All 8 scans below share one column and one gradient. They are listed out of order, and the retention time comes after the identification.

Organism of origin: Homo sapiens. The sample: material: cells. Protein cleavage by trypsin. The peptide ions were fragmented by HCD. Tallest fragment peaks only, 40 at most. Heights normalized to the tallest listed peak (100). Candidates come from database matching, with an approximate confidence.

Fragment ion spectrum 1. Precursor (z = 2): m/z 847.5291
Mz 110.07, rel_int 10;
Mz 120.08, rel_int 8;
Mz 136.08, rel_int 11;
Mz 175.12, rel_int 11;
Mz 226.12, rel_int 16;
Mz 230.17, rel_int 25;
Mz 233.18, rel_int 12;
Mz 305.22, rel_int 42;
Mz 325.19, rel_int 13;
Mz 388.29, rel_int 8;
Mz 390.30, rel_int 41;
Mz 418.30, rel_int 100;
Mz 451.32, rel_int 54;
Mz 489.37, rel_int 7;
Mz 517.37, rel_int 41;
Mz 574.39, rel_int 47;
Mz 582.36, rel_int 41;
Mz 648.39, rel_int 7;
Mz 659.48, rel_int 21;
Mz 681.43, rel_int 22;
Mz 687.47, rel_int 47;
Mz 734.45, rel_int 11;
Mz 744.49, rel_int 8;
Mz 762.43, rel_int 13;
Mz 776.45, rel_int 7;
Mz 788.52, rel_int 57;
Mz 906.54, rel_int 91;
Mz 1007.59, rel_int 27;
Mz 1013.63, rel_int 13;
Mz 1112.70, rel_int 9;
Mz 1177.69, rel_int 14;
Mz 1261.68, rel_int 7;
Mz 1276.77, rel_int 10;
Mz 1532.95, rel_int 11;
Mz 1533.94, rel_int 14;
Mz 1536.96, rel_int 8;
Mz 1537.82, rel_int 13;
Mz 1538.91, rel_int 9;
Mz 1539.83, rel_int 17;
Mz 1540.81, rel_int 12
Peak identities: 451.32 = y_1 +K(tmtpro), 582.36 = y_2 +M, 681.43 = y_3 +V, 906.54 = y_5 +PQ, 1007.59 = y_6 +T, 1177.69 = y_8 +GI, 1276.77 = y_9 +V, 418.30 = b_1 +(tmtpro)-L, 517.37 = b_2 +V, 574.39 = b_3 +G, 687.47 = b_4 +I, 788.52 = b_5 +T, 1013.63 = b_7 +PQ, 1112.70 = b_8 +V, 390.30 = a_1, 489.37 = a_2, 659.48 = a_4, 226.12 = int(PQ), 325.19 = int(PQV), 305.22 = intact tag
Putative peptide: (tmtpro)-LVGITPQVMK(tmtpro)
Confidence: very high
Eluted at 69.4 min

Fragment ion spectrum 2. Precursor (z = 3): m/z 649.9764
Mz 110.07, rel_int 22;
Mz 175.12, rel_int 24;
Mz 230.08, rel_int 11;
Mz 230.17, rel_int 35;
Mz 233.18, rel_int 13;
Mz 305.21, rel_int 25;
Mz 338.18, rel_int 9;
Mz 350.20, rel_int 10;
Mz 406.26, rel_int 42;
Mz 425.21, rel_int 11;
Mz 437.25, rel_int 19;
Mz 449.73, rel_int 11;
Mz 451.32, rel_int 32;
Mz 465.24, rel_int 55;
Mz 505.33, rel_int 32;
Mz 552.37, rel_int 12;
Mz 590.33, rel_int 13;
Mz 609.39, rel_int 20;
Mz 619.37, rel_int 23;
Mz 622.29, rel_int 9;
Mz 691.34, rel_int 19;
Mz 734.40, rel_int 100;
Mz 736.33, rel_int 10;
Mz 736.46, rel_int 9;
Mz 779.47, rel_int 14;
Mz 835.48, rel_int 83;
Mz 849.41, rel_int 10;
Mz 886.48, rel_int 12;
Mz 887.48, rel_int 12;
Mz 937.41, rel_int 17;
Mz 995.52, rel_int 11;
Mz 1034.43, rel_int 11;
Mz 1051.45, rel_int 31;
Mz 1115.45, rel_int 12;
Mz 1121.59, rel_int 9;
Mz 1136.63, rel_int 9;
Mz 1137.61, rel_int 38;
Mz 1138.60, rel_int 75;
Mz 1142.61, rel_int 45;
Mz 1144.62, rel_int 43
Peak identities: 175.12 = y_1 +R, 338.18 = y_2 +Y, 425.21 = y_3 +S, 1115.45 = y_9, 406.26 = b_1 +(tmtpro)-T, 505.33 = b_2 +V, 619.37 = b_3 +N, 734.40 = b_4 +D, 622.29 = y_5-CH4SO, 736.33 = y_6-CH4SO, 937.41 = y_8-CH4SO, 1051.45 = y_9-CH4SO, 305.21 = intact tag
Putative peptide: (tmtpro)-TVNDVNSNNNM(ox)SYR
Confidence: very high
Eluted at 12.7 min

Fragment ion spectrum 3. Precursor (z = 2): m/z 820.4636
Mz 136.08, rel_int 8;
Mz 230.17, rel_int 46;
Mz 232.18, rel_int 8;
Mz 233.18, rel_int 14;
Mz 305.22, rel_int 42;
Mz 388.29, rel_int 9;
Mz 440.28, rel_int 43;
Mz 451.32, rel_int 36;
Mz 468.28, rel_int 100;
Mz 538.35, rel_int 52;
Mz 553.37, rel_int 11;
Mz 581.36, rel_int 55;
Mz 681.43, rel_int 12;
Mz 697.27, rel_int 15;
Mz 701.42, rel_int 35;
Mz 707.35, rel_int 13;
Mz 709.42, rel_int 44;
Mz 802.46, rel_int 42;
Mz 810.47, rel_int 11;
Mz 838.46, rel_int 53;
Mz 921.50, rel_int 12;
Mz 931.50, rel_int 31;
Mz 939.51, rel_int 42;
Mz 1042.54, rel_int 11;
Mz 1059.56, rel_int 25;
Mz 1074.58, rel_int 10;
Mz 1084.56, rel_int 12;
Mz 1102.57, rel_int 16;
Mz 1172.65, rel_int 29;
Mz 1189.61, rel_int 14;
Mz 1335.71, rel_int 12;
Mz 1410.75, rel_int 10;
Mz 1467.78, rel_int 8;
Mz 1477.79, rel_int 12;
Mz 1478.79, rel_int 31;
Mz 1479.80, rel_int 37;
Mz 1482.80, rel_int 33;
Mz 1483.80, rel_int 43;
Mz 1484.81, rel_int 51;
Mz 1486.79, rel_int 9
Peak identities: 451.32 = y_1 +K(tmtpro), 538.35 = y_2 +S, 701.42 = y_3 +Y, 802.46 = y_4 +T, 931.50 = y_5 +E, 1059.56 = y_6 +Q, 1172.65 = y_7 +L, 468.28 = b_1 +(tmtpro)-Y, 581.36 = b_2 +L, 709.42 = b_3 +Q, 838.46 = b_4 +E, 939.51 = b_5 +T, 1102.57 = b_6 +Y, 1189.61 = b_7 +S, 1042.54 = y_6-NH3, 921.50 = b_5-H2O, 1084.56 = b_6-H2O, 440.28 = a_1, 553.37 = a_2, 681.43 = a_3, 810.47 = a_4, 1074.58 = a_6, 136.08 = imm. Y, 305.22 = intact tag
Putative peptide: (tmtpro)-YLQETYSK(tmtpro)
Confidence: very high
Eluted at 35.1 min

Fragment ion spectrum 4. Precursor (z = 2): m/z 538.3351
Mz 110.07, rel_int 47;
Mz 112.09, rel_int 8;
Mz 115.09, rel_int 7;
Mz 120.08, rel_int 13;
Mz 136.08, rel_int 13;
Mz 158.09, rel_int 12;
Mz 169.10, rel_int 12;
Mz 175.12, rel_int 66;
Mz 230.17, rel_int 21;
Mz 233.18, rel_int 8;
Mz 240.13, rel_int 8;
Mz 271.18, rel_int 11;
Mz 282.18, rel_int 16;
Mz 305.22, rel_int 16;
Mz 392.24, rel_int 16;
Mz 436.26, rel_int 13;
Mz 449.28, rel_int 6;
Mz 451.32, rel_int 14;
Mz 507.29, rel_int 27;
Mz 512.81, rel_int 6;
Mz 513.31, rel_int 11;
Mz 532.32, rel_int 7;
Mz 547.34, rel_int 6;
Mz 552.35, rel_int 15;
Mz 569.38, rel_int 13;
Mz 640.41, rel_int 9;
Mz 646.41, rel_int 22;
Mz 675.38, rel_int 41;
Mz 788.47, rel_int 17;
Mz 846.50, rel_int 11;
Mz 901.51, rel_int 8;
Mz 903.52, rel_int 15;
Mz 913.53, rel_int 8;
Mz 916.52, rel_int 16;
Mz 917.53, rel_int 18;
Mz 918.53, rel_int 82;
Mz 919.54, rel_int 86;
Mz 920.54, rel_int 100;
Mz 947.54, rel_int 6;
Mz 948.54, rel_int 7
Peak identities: 175.12 = y_1 +R, 569.38 = y_5, 640.41 = y_6 +A, 436.26 = b_1 +(tmtpro)-M, 507.29 = b_2 +A, 675.38 = b_4 +AP, 788.47 = b_5 +I, 158.09 = y_1-NH3, 271.18 = y_2-NH3, 552.35 = y_5-NH3, 240.13 = int(AAP), 282.18 = int(API), 112.09 = imm. R-NH3, 305.22 = intact tag
Putative peptide: (tmtpro)-MAAPILR
Confidence: high
Close rivals: (tmtpro)-MAPAILR, very low
The peaks leave doubt about the order of one residue pair.
Eluted at 40.4 min

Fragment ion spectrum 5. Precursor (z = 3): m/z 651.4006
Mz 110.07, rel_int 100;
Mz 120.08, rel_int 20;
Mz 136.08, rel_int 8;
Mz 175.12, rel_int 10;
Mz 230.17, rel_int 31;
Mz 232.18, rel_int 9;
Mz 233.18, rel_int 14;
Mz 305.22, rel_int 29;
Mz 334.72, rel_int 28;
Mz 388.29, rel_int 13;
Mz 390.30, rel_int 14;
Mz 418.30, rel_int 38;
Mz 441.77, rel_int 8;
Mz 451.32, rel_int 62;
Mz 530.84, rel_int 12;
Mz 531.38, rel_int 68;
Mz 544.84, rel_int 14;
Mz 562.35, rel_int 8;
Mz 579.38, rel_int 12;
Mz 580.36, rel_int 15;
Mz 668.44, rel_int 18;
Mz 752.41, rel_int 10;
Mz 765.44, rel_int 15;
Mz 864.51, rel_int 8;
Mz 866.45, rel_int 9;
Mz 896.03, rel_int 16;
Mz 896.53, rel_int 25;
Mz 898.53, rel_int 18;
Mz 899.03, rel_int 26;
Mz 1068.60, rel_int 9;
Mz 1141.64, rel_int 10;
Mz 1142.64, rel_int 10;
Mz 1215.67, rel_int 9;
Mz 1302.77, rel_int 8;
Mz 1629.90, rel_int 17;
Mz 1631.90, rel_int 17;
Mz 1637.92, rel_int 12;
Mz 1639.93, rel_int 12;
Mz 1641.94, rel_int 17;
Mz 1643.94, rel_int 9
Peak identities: 451.32 = y_1 +K(tmtpro), 579.38 = y_2 +Q, 765.44 = y_4 +DA, 864.51 = y_5 +V, 1068.60 = y_7 +GF, 1215.67 = y_8 +F, 544.84 = b_4++, 1302.77 = b_6 +VD, 562.35 = y_2-NH3, 120.08 = imm. F, 305.22 = intact tag
Putative peptide: (tmtpro)-K(tmtpro)FGFVDAQK(tmtpro)
Confidence: very high
Eluted at 49.7 min

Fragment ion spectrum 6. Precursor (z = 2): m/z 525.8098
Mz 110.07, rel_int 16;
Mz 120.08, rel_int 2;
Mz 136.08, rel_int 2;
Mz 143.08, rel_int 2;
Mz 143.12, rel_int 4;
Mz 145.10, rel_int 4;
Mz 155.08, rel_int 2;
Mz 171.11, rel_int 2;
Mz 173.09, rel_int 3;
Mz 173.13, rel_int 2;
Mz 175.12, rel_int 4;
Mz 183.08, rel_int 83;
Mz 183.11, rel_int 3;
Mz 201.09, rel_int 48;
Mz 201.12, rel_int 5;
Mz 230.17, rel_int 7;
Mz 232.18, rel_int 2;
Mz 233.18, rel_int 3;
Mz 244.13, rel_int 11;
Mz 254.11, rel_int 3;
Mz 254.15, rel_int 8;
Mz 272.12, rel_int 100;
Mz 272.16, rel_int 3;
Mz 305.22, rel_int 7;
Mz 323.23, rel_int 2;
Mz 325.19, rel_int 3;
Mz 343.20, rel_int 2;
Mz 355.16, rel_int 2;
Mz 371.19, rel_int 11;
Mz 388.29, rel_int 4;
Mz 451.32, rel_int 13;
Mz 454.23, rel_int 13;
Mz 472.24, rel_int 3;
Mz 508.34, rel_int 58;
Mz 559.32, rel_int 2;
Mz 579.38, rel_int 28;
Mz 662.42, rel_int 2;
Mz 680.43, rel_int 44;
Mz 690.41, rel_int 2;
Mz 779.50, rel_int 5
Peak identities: 451.32 = y_1 +K(tmtpro), 508.34 = y_2 +G, 579.38 = y_3 +A, 680.43 = y_4 +T, 779.50 = y_5 +V, 201.09 = b_2 +(ac)-SA, 272.12 = b_3 +A, 371.19 = b_4 +V, 472.24 = b_5 +T, 662.42 = y_4-H2O, 183.08 = b_2-H2O, 254.11 = b_3-H2O, 454.23 = b_5-H2O, 173.09 = a_2, 244.13 = a_3, 343.20 = a_4, 143.08 = int(AA), 143.12 = int(AV-CO), 171.11 = int(AV), 173.13 = int(VT-CO), 183.11 = int(VT-H2O), 201.12 = int(VT), 254.15 = int(AVT-H2O), 272.16 = int(AVT), 305.22 = intact tag
Putative peptide: (ac)-SAAVTAGK(tmtpro)
Confidence: very high
Eluted at 17.9 min

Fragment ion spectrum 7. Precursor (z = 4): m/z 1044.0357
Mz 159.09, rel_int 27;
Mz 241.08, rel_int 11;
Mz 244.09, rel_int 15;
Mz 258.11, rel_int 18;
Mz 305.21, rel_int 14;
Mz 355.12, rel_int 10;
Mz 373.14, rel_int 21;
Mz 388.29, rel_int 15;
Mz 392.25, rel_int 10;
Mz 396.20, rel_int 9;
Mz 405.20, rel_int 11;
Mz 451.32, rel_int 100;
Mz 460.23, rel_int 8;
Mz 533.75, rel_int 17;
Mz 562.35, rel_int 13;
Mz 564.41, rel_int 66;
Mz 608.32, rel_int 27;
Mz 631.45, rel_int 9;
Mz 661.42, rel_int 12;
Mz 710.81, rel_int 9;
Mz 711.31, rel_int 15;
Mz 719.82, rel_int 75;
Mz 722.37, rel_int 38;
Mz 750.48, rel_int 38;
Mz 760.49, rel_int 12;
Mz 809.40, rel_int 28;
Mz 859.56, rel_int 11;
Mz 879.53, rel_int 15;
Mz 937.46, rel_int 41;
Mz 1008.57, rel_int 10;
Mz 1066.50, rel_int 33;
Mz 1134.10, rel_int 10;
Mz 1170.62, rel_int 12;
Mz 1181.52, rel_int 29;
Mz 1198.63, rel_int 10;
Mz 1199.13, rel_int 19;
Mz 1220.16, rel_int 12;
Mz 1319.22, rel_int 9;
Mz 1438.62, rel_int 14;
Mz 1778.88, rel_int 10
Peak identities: 451.32 = y_1 +K(tmtpro), 564.41 = y_2 +L, 750.48 = y_3 +W, 879.53 = y_4 +E, 1008.57 = y_5 +E, 392.25 = b_1 +(tmtpro)-S, 608.32 = b_3 +SE, 722.37 = b_4 +N, 809.40 = b_5 +S, 937.46 = b_6 +Q, 1066.50 = b_7 +E, 1181.52 = b_8 +D, 1438.62 = b_10 +QE, 1134.10 = b_15++, 1198.63 = b_16++ +E, 244.09 = int(EN), 258.11 = int(QE), 355.12 = int(QED-H2O), 373.14 = int(QED), 562.35 = int(K(tmtpro)E), 631.45 = int(VVK(tmtpro)), 661.42 = int(VK(tmtpro)E), 760.49 = int(VVK(tmtpro)E), 159.09 = imm. W, 305.21 = intact tag, 1199.13 = b_16++ isotope
Putative peptide: (tmtpro)-SSENSQEDQEVVVVK(tmtpro)EPDEGELEEEWLK(tmtpro)
Confidence: very high
Eluted at 77.2 min

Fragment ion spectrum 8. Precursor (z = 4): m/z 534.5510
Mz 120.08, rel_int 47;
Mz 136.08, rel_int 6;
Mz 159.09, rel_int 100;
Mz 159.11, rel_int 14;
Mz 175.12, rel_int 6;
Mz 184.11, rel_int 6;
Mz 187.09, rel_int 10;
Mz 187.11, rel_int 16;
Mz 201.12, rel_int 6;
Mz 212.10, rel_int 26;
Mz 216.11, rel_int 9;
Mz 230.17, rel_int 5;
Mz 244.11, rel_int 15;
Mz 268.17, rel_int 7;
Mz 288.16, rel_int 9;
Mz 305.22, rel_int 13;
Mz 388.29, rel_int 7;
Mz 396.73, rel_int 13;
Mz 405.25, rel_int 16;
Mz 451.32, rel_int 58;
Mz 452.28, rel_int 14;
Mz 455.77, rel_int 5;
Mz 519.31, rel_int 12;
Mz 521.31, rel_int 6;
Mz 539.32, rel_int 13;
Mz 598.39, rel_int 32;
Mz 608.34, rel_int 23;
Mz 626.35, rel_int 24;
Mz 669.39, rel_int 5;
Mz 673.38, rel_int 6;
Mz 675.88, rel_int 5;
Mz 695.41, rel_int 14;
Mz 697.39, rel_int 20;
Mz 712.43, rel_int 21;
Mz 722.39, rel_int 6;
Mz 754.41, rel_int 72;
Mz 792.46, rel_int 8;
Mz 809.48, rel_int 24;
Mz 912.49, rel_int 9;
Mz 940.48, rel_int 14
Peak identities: 451.32 = y_1 +K(tmtpro), 598.39 = y_2 +F, 712.43 = y_3 +N, 809.48 = y_4 +P, 405.25 = y_4++, 455.77 = y_5++ +T, 452.28 = b_1 +(tmtpro)-F, 539.32 = b_2 +S, 626.35 = b_3 +S, 697.39 = b_4 +A, 754.41 = b_5 +G, 940.48 = b_6 +W, 695.41 = y_3-NH3, 792.46 = y_4-NH3, 396.73 = y_4-NH3++, 521.31 = b_2-H2O, 608.34 = b_3-H2O, 669.39 = a_4, 912.49 = a_6, 159.11 = int(VS-CO), 184.11 = int(PN-CO), 187.11 = int(VS), 201.12 = int(VT), 212.10 = int(PN), 216.11 = int(GW-CO), 244.11 = int(GW), 288.16 = int(SVT), 120.08 = imm. F, 159.09 = imm. W, 305.22 = intact tag
Putative peptide: (tmtpro)-FSSAGWVSVTPNFK(tmtpro)
Confidence: very high
Eluted at 82.2 min